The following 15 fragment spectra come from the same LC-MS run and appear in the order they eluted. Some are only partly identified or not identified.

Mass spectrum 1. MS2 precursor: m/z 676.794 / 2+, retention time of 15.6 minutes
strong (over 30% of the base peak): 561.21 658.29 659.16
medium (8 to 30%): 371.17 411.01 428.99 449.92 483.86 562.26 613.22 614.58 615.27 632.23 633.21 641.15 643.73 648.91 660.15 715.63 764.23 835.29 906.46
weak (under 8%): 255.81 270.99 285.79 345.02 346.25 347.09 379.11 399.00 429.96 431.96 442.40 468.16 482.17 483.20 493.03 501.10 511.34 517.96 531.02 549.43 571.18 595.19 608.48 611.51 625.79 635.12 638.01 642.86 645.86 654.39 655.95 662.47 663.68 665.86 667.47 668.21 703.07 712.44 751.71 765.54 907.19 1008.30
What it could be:
* EDTTAASQEDTGK (confidence 0.90)
PTMs: none
Theoretical neutral mass: 1351.5739 Da
Measured neutral mass: 1351.573 Da
Ion assignments: 428.99 b4-H2O, 561.21 a6, 571.18 b6-H2O, 658.29 b7-H2O, 764.23 y7, 835.29 y8, 906.46 y9

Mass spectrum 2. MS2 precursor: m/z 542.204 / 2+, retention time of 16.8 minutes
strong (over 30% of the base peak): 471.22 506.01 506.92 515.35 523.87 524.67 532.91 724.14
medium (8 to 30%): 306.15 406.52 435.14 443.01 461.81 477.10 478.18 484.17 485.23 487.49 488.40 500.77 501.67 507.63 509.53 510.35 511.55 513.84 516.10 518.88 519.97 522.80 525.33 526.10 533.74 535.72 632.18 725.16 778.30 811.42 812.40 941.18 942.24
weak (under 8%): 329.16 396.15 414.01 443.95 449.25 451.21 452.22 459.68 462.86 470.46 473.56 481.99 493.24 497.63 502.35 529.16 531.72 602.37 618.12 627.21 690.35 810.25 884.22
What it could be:
* AAGC[+57.0215]C[+57.0215]EEMR (confidence 0.99)
PTMs: carbamidomethylation on C4 and carbamidomethylation on C5
Theoretical neutral mass: 1082.3943 Da
Measured neutral mass: 1082.393 Da
Ion assignments: 306.15 y2, 435.14 y3, 471.22 y7(2+), 506.92 y8(2+), 519.97 b5, 532.91 precursor-H2O(2+), 724.14 y5, 725.16 y5 isotope, 778.30 b7, 884.22 y6, 941.18 y7, 942.24 y7 isotope

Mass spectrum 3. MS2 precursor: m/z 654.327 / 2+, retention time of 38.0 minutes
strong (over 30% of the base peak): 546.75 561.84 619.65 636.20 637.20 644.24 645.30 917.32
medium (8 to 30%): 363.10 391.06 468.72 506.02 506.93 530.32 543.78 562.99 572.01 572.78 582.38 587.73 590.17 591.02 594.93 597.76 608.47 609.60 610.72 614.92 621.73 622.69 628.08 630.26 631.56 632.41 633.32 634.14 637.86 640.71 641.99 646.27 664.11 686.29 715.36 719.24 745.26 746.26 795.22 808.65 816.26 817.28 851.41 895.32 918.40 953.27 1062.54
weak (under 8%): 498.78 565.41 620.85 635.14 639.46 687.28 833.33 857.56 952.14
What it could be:
* M[+15.9949]SGVTATPPGAFR (confidence 0.90)
PTMs: oxidation on M1
Theoretical neutral mass: 1306.6340 Da
Measured neutral mass: 1306.639 Da
Ion assignments: 363.10 a4, 391.06 b4, 644.24 y6, 664.11 b7, 745.26 y7, 816.26 y8, 817.28 y8 isotope, 917.32 y9, 918.40 y9 isotope

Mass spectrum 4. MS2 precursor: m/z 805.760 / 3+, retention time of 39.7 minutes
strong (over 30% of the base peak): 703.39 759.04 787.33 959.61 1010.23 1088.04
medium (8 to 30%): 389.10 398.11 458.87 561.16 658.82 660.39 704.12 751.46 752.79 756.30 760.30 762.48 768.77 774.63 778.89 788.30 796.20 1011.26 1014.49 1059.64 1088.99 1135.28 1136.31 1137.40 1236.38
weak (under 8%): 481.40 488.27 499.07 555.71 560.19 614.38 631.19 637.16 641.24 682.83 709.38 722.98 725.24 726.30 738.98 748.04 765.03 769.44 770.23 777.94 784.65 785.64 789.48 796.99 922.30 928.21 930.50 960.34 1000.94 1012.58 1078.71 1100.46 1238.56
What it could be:
* KLRPGSGGEKPPDEAPFTYQLK (confidence 0.90)
PTMs: none
Theoretical neutral mass: 2414.2594 Da
Measured neutral mass: 2414.258 Da
Ion assignments: 398.11 b3, 660.39 b13(2+), 703.39 y12(2+), 760.30 b15(2+), 1014.49 b19(2+), 1088.04 y20(2+), 1135.28 b21(2+) or y21-H2O(2+)

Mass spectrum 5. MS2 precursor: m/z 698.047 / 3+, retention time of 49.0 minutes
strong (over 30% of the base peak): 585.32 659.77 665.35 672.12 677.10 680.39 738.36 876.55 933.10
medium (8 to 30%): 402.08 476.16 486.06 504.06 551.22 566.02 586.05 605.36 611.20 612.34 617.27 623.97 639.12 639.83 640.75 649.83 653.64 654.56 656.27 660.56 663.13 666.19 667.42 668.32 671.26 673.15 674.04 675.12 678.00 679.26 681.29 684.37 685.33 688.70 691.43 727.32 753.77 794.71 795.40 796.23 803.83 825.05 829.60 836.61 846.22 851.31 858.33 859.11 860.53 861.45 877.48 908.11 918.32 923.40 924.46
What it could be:
* KPEATTVPVPEVQETIPEK (confidence 0.85)
PTMs: none
Theoretical neutral mass: 2091.1100 Da
Measured neutral mass: 2091.119 Da
Ion assignments: 585.32 y10(2+), 727.32 b7, 860.53 b16(2+) or y16-H2O(2+), 923.40 b9

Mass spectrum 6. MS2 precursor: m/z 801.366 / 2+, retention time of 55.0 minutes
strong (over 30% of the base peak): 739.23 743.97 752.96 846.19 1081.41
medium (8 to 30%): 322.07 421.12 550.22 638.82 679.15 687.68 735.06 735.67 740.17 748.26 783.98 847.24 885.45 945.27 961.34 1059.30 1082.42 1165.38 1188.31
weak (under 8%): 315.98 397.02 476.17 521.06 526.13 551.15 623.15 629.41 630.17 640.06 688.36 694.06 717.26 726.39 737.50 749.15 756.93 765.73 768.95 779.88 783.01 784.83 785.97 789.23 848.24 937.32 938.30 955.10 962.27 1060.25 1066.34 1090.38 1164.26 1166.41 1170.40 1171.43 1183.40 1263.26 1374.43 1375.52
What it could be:
* YDGGQPVTGYLM[+15.9949]ER (confidence 0.60)
Measured neutral mass: 1600.717 Da
Ion assignments: 521.06 b5, 717.26 b7, 783.98 y6, 784.83 y6 isotope, 885.45 y7, 1081.41 y9, 1082.42 y9 isotope

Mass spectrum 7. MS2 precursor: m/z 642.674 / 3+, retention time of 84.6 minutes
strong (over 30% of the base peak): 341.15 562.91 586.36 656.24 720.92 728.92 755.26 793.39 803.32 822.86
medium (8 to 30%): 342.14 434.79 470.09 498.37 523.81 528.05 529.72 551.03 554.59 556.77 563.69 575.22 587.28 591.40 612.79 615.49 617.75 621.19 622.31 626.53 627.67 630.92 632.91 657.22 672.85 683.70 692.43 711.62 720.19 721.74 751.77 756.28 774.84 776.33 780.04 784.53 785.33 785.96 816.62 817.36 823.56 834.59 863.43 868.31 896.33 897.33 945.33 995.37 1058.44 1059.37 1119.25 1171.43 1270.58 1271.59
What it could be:
* VTSVGEDWAILVWEPPK (confidence 0.90)
PTMs: none
Theoretical neutral mass: 1924.9935 Da
Measured neutral mass: 1925.000 Da
Ion assignments: 341.15 y3, 434.79 y7(2+), 470.09 y4, 529.72 b10(2+), 586.36 b11(2+), 656.24 y5, 657.22 y5 isotope, 728.92 b13(2+), 755.26 y6, 756.28 y6 isotope, 793.39 b14(2+), 863.43 y15(2+), 868.31 y7, 945.33 b9, 1058.44 b10, 1059.37 b10 isotope, 1171.43 b11, 1270.58 b12, 1271.59 b12 isotope

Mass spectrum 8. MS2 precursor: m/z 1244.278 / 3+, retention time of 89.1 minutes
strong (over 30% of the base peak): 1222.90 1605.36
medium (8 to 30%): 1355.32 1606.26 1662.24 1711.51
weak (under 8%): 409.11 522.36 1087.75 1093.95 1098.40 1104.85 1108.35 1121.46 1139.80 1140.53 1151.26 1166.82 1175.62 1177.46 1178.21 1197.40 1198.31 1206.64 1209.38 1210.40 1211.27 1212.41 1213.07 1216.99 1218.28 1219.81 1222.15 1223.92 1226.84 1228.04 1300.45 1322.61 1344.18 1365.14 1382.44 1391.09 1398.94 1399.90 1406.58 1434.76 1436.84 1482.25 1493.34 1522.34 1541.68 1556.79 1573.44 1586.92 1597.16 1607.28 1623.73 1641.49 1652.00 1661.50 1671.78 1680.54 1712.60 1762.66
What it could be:
* LPVVLPEDTEIYMYEASEETVIEEEHVTLPQK (confidence 0.90)
PTMs: none
Theoretical neutral mass: 3729.8223 Da
Measured neutral mass: 3729.812 Da
Ion assignments: 522.36 b5, 1206.64 b11, 1322.61 y11, 1434.76 y24(2+), 1556.79 y26(2+), 1573.44 b27(2+), 1605.36 y27(2+), 1623.73 b28(2+), 1662.24 y28(2+), 1680.54 b29(2+), 1711.51 y29(2+)

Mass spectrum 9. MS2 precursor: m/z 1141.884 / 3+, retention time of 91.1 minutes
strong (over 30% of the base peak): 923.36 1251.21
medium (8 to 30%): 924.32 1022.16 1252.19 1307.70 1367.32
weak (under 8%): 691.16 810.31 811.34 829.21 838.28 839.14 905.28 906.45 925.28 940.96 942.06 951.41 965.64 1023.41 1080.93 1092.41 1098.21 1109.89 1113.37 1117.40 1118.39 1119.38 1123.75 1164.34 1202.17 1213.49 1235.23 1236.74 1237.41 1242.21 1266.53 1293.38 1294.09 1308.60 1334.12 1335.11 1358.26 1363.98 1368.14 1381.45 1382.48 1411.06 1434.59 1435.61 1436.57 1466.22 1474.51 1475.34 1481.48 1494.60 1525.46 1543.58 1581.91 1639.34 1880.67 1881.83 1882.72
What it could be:
* SHNTDAALLPC[+57.0215]ISYPAFALDDEALFSQTLDK (confidence 0.99)
PTMs: carbamidomethylation on C11
Theoretical neutral mass: 3422.6340 Da
Measured neutral mass: 3422.630 Da
Ion assignments: 810.31 b8, 838.28 y7, 839.14 y7 isotope, 905.28 b9-H2O, 923.36 b9, 924.32 b9 isotope, 940.96 y17(2+), 951.41 y8, 1251.21 y22(2+), 1266.53 y11, 1307.70 y23(2+), 1363.98 y24(2+), 1367.32 b25(2+), 1381.45 y12, 1382.48 y12 isotope, 1474.51 b27(2+), 1494.60 y13, 1543.58 b14, 1639.34 b30(2+), 1880.67 y17, 1881.83 y17 isotope

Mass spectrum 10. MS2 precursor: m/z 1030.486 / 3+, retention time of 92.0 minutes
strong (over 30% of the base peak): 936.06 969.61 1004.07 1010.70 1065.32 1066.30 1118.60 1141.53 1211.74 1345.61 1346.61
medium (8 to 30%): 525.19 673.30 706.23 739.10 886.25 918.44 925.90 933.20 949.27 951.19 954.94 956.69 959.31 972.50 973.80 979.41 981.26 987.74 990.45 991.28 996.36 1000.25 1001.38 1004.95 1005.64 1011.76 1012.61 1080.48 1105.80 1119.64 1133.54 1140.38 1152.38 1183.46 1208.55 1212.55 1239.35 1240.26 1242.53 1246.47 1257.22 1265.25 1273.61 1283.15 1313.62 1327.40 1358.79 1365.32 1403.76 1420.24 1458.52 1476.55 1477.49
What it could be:
* AVLAGIYNTTELVMMQDSSPDFEDTWR (confidence 0.90)
PTMs: none
Theoretical neutral mass: 3088.4158 Da
Measured neutral mass: 3088.436 Da
Ion assignments: 525.19 b6, 673.30 b13(2+), 706.23 y5, 739.10 b14(2+), 925.90 b17(2+), 969.61 b18(2+), 1004.07 b19-H2O(2+), 1065.32 y8, 1066.30 y8 isotope, 1133.54 b11, 1152.38 y9, 1183.46 b22-H2O(2+), 1239.35 y10, 1246.47 b12, 1257.22 b23(2+), 1283.15 y21(2+), 1345.61 b13, 1346.61 b13 isotope, 1365.32 b25(2+), 1403.76 y24(2+)

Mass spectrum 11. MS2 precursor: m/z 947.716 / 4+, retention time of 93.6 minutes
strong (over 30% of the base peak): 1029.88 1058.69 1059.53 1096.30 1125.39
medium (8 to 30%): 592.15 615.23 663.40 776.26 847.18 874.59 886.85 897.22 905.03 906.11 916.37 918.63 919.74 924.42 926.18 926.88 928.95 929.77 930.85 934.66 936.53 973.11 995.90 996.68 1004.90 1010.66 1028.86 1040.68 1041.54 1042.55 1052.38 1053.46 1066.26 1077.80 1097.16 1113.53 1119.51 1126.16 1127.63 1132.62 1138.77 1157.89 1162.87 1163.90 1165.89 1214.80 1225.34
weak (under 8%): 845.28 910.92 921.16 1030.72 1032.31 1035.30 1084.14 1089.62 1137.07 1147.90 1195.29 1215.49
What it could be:
* GLMISLSTDDPMQFHFTKEPLMEEYAIAAQVFK (confidence 0.99)
PTMs: none
Theoretical neutral mass: 3786.8347 Da
Measured neutral mass: 3786.835 Da
Ion assignments: 615.23 b6, 663.40 y6, 910.92 b16(2+), 1010.66 y9, 1029.88 y26(3+), 1096.30 y28(3+), 1125.39 y29(3+), 1138.77 b20(2+), 1195.29 b21(2+)

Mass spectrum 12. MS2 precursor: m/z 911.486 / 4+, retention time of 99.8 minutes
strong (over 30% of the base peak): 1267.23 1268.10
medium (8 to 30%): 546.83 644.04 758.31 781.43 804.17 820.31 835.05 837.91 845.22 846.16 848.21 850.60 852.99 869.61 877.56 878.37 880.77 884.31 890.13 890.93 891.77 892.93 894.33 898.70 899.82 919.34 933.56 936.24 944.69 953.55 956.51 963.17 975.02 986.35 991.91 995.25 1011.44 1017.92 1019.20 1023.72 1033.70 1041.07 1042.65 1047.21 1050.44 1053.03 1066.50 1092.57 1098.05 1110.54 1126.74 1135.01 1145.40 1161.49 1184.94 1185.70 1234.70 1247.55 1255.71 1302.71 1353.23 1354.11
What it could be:
* QLGSLGVLGITAPVQYGGSGLGYLEHVLVMEEISR (confidence 0.60)
Measured neutral mass: 3641.915 Da
Ion assignments: 995.25 y18(2+), 1023.72 y19(2+), 1110.54 b12, 1267.23 y23(2+), 1302.71 y24(2+), 1353.23 y25(2+)

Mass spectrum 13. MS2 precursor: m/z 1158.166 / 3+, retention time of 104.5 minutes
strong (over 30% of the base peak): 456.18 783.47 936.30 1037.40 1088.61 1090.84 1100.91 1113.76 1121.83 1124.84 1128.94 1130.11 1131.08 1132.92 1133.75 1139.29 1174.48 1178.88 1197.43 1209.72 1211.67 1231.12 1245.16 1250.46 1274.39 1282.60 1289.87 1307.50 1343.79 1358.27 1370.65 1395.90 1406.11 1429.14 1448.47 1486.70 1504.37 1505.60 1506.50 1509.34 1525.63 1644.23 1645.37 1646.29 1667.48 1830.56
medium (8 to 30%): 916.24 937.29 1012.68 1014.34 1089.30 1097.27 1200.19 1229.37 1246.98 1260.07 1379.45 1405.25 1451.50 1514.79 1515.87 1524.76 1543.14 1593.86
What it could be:
* AGEEVEGDEDENMVYYFLEESTGYMEPALR (confidence 0.90)
PTMs: none
Theoretical neutral mass: 3471.4646 Da
Measured neutral mass: 3471.476 Da
Ion assignments: 456.18 y4, 916.24 b9, 936.30 y8, 937.29 y8 isotope, 1037.40 y9, 1260.07 b22-H2O(2+), 1274.39 b12, 1343.79 y22(2+), 1379.45 b24(2+), 1405.25 b13, 1504.37 b14, 1509.34 b26(2+), 1667.48 b15, 1830.56 b16

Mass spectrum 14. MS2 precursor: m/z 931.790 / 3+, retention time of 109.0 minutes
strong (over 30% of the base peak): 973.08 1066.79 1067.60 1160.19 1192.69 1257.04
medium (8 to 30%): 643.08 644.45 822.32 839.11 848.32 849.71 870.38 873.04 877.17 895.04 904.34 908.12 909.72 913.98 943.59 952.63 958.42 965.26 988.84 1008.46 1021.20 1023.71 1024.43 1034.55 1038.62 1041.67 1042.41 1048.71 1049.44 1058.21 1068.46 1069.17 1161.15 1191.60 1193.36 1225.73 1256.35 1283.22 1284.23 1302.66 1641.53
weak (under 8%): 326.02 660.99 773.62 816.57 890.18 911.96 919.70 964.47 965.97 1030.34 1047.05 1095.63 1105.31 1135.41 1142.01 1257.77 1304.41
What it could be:
* EVDMWSTGVIMYTLLAGSPPFWHR (confidence 0.90)
PTMs: none
Theoretical neutral mass: 2792.3455 Da
Measured neutral mass: 2792.348 Da
Ion assignments: 326.02 b3-H2O, 822.32 y6-NH3, 870.38 b15(2+), 895.04 y15(2+), 973.08 y17(2+), 1023.71 y18(2+), 1058.21 y19-H2O(2+), 1160.19 y20(2+), 1225.73 y21(2+), 1283.22 y22(2+)

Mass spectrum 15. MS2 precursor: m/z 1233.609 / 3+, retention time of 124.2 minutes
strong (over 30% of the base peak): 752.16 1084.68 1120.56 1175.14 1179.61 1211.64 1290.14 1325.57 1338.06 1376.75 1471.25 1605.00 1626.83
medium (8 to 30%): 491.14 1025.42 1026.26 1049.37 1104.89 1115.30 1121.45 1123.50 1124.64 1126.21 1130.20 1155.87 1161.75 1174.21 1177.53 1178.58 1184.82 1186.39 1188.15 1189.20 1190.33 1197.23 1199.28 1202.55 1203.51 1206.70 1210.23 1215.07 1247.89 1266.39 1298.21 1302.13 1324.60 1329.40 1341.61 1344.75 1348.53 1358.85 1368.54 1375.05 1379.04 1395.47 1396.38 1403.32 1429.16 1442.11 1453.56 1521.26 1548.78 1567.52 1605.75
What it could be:
* QYFIGVLDIAGFEIFDFNTLEQLC[+57.0215]INFTNEK (confidence 0.90)
PTMs: carbamidomethylation on C24
Theoretical neutral mass: 3697.8014 Da
Measured neutral mass: 3697.805 Da
Ion assignments: 491.14 y4, 752.16 y6, 1025.42 y8, 1026.26 y8 isotope, 1049.37 b9, 1120.56 b10, 1121.45 b10 isotope, 1123.50 y18(2+), 1177.53 b11, 1188.15 y19(2+), 1266.39 y10, 1290.14 y21(2+), 1324.60 b12, 1325.57 y22(2+), 1338.06 b23(2+), 1395.47 y11, 1396.38 y11 isotope, 1453.56 b13, 1605.00 b27(2+)

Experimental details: The proteins underwent trypsin digestion. Dissociation method: CID. Fragments were measured at unit resolution, so match them within 0.5 m/z.